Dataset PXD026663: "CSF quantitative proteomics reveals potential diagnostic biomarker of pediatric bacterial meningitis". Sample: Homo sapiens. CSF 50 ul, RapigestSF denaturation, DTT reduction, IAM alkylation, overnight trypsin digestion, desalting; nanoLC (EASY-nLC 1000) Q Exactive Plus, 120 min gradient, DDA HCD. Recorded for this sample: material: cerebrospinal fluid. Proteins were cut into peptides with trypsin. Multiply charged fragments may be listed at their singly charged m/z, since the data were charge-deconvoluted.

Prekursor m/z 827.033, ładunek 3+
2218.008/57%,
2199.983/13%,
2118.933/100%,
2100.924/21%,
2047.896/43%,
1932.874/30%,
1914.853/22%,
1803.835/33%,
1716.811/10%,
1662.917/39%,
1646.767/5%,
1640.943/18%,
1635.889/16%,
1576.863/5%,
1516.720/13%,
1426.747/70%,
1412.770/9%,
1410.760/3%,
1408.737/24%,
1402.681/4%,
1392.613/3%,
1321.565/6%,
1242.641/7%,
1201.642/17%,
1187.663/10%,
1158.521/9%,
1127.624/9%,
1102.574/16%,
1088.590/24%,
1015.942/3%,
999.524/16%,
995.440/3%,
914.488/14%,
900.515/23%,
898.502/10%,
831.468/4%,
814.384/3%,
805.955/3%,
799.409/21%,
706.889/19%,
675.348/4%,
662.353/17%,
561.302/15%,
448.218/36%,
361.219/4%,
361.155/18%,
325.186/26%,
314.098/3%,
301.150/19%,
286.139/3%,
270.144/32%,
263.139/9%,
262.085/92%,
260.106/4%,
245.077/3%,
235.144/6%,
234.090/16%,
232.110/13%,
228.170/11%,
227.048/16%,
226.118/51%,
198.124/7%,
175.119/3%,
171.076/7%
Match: TC[Carbamidomethyl]VADESAENC[Carbamidomethyl]DKSLHTLFGD[Dehydrated]K [0.90]
Mods: carbamidomethylation on C2, carbamidomethylation on C11 and dehydration on D21
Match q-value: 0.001
Observed mass: 2478.077 Da
Residues the ladder does not order: T1-C2, A8-E9, S14-L15, G20-K22
Ions assigned: 226.118 = y(2)-H2O; 232.110 = internal-C[Carbamidomethyl]V-CO; 234.090 = a(2); 245.077 = internal-DE; 260.106 = internal-C[Carbamidomethyl]V; 262.085 = b(2); 286.139 = internal-VAD; 301.150 = y(3); 361.155 = b(3); 448.218 = y(4); 561.302 = y(5); 662.353 = y(6); 799.409 = y(7); 814.384 = y(14)-H2O(2+); 999.524 = y(9); 1015.942 = y(18)-NH3(2+); 1127.624 = y(10); 1242.641 = y(11); 1402.681 = y(12); 1516.720 = y(13); 1716.811 = y(15); 1803.835 = y(16); 1914.853 = y(17)-H2O; 1932.874 = y(17); 2047.896 = y(18); 2100.924 = y(19)-H2O; 2118.933 = y(19); 2199.983 = y(20)-H2O; 2218.008 = y(20)